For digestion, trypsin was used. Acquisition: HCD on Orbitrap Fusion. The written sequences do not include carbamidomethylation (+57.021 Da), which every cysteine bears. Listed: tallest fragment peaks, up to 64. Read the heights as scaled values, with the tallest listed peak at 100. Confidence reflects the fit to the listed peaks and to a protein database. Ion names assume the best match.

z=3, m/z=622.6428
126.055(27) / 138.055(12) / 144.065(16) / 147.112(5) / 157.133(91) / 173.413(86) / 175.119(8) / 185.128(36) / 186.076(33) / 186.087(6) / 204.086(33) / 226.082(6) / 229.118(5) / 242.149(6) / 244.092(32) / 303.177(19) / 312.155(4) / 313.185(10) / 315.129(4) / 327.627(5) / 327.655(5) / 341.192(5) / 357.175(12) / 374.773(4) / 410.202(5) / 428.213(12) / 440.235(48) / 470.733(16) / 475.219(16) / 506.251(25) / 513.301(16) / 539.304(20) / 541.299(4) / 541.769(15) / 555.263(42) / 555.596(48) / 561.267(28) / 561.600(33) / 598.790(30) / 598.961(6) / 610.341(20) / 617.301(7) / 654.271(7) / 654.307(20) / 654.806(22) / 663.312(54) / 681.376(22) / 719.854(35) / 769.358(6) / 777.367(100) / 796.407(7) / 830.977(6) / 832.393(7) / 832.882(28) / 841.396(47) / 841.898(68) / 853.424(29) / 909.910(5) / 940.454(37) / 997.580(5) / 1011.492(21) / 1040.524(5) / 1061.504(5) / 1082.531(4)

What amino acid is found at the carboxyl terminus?
That is arginine (R).

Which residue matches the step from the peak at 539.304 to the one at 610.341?
Difference 71.037, in line with alanine (A) (residue mass 71.037).

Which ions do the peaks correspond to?
175.119 -> y1 +R; 303.177 -> y2 +Q; 440.235 -> y3 +H; 539.304 -> y4 +V; 610.341 -> y5 +A; 681.376 -> y6 +A; 341.192 -> y6++; 796.407 -> y7 +D; 853.424 -> y8 +G; 940.454 -> y9 +S; 470.733 -> y9++; 1011.492 -> y10 +A; 506.251 -> y10++; 1082.531 -> y11 +A; 541.769 -> y11++; 598.790 -> y12++ +N; 663.312 -> y13++ +E; 719.854 -> y14++ +L; 777.367 -> y15++ +D; 841.396 -> y16++ +Q; 561.267 -> y16+++; 598.961 -> y17+++ +L; 185.128 -> b2 +AL; 313.185 -> b3 +Q; 428.213 -> b4 +D; 541.299 -> b5 +L; 654.307 -> y13-H2O++; 832.393 -> y16-H2O++; 832.882 -> y16-NH3++; 410.202 -> b4-H2O; 157.133 -> a2; 513.301 -> a5; 186.087 -> int NA; 229.118 -> int DL; 242.149 -> int LQ; 244.092 -> int QD; 315.129 -> int ENA; 357.175 -> int LQD; 561.600 -> y16+++ M+1; 654.806 -> y13-H2O++ M+1; 841.898 -> y16++ M+1

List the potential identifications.
ALQDLENAASGDAAVHQR
P(correct): 0.99